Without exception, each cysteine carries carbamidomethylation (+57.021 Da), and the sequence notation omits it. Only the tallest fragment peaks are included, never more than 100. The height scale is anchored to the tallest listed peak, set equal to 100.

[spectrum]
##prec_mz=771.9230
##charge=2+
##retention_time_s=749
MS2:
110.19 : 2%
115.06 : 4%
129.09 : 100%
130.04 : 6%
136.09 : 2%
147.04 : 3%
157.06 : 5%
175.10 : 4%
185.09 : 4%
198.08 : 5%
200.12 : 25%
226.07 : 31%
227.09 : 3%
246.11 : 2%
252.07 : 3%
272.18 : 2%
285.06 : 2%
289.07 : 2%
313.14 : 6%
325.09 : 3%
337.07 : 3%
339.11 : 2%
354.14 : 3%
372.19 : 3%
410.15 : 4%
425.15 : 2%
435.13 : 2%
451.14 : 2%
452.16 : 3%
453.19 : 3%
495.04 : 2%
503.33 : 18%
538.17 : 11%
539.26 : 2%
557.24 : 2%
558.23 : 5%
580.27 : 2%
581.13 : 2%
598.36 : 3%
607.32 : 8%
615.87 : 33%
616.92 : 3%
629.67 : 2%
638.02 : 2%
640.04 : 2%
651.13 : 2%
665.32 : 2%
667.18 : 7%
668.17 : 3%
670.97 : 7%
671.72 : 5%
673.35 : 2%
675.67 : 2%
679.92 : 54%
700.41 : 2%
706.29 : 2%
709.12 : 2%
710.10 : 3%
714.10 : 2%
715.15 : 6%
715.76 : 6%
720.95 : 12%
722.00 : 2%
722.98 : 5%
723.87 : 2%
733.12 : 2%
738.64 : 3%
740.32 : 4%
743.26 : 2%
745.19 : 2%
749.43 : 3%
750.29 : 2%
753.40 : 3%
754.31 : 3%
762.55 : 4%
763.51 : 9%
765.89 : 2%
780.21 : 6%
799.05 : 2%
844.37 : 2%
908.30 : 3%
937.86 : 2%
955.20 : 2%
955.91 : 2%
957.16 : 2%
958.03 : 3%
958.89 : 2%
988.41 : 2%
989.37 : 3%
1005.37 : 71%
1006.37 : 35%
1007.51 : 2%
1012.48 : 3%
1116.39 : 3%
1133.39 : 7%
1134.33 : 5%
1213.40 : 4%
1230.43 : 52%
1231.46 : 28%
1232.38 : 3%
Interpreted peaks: y1 +R = 175.10, y2 +N = 289.07, y3 +Y = 452.16, y5 +SQ = 667.18, y6 +L = 780.21, y7 +Q = 908.30, y8 +P = 1005.37, y8^2 = 503.33, y9 +Q = 1133.39, y10 +P = 1230.43, y10^2 = 615.87, y11^2 +K = 679.92, b2 +IA = 185.09, b3 +K = 313.14, b4 +P = 410.15, b5 +Q = 538.17, y9-NH3 = 1116.39, a3 = 285.06, b5 M+1 = 539.26, y5 M+1 = 668.17, y8 M+1 = 1006.37, y9 M+1 = 1134.33, y10 M+1 = 1231.46
Peptide candidates:
#1 IAKPQPQLSQYNR (99%)
PTMs: none; Molecular formula: C68H111N21O20; Calculated mass: 1541.8314 Da; Precursor mass error: +0.0 ppm; Share of listed intensity explained: 48%; Cleavages seen: 10 of 12; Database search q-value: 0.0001; Source protein: Hyrax (hyx, Q9VHI1); Protein positions: 280-292; Taxon: Drosophila melanogaster

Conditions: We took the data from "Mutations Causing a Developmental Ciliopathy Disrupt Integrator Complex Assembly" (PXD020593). Species in the dataset: Drosophila melanogaster and Homo sapiens. The sample: strain: S2. The protein sample was treated with trypsin for digestion. Analysis was carried out on Orbitrap Fusion. The fragment scans are low resolution (about ±0.5 m/z).